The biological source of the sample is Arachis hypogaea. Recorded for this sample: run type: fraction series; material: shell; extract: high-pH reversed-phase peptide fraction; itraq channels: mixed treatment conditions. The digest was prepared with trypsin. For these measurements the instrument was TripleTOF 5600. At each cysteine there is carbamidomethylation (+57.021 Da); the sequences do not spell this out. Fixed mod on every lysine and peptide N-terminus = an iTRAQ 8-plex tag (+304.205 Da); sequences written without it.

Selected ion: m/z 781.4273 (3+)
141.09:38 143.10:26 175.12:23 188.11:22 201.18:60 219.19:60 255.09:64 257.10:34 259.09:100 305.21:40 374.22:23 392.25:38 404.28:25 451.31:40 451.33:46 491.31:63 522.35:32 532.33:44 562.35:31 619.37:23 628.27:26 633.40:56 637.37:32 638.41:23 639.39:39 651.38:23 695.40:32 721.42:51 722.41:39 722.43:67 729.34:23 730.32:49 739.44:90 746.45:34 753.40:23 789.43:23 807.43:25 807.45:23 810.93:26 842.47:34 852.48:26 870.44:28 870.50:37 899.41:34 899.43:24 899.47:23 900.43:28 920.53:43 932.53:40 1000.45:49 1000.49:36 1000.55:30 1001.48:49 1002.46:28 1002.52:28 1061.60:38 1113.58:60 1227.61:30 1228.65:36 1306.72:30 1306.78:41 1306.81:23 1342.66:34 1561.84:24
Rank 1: NSITSLEDSAANLAEAK
Certainty: 90%
Mods: only the fixed ones
Formula: C85[13C]14H168N26[15N]2O36
Monoisotopic mass: 2341.2586 Da
Precursor mass error: +0.6 ppm
Share of listed intensity explained: 16%
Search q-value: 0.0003
Residues whose order the peaks leave open: N1-I3, T4-S5, E7-L13, A14-E15
Peaks accounted for:
722.43	y4
633.40	y3-H2O
920.53	b6
451.31	y1
305.21	intact tag
932.53	y6-NH3
522.35	y2
789.43	b5-H2O
619.37	b3
807.45	b5